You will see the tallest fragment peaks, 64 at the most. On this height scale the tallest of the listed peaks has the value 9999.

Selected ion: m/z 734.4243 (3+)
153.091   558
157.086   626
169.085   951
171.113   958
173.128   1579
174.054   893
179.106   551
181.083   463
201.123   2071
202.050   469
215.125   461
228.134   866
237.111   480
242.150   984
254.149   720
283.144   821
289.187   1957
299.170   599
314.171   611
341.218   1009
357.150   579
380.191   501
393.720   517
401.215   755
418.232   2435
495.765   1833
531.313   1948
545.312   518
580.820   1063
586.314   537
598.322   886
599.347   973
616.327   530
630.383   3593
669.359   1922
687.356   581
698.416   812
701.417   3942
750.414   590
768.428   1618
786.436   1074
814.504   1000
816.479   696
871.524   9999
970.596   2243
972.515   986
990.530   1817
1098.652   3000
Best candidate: VTAGSTVAVFGLGAVGLAVIEAAK (prob. 0.99)
Mods: none
Formula: C100H169N25O30
Precursor error: +2.0 ppm
Share of listed intensity explained: 75%
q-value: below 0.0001
Explained peaks: y9 = 871.524, y7 = 701.417, y6 = 630.383, y12 = 1098.652, y4 = 418.232, y10 = 970.596, b2 = 201.123, y3 = 289.187, y5 = 531.313, b8-H2O = 669.359, b11 = 990.530, b9-H2O = 768.428, a2 = 173.128, b9 = 786.436, int. LGAV = 341.218, y8 = 814.504, b11-H2O = 972.515, int. LGA = 242.150, int. VA = 171.113, b7-H2O = 598.322, int. GLG = 228.134, b3-H2O = 254.149, int. IEA = 314.171, int. GLGA = 299.170, b7 = 616.327

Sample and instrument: The sample is from Chlamydomonas reinhardtii. Sample details: material: soluble secretome of mating gametes; extract: SDS-PAGE gel slice, tryptic digest. Proteins were subjected to digestion with trypsin. Spectra from Orbitrap Fusion.